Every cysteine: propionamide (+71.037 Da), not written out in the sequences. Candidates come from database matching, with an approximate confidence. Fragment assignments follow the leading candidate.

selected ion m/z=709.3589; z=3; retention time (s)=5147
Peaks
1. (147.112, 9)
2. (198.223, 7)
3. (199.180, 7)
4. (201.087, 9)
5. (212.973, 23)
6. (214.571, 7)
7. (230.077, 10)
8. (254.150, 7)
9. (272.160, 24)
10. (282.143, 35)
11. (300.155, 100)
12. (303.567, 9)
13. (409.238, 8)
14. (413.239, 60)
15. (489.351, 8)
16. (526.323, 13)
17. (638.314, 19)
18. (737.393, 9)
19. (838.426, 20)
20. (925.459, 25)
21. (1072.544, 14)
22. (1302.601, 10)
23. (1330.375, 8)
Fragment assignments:
147.112  y1
201.087  b2
230.077  int. ND
272.160  a3
282.143  b3-H2O
300.155  b3
409.238  y3
413.239  b4
526.323  b5
638.314  y5
737.393  y6
838.426  y7
925.459  y8
1072.544  y9
Candidates, best first:
1. [+27.9949]-ATVLLADINDFSTVNDVYK | 90%
Mods: formylation on the N-terminus | Chemical formula: C95H148N22O33 | Backbone bonds with an ion: 11 of 18 | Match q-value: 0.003 | From protein: 2-iminobutanoate/2-iminopropanoate deaminase (RIDA, Q3T114) | Protein positions: 79-97 | Residues the ladder does not order: A1-T2, A6-D10, N15-D16, V17-Y18

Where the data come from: Sample origin: Bos taurus. Experimental condition: strain: German Holstein; material: kidney cortex and medulla; medium: total mixed ration, 15% crude protein. The protein sample was treated with trypsin for digestion. Instrument: Q Exactive HF.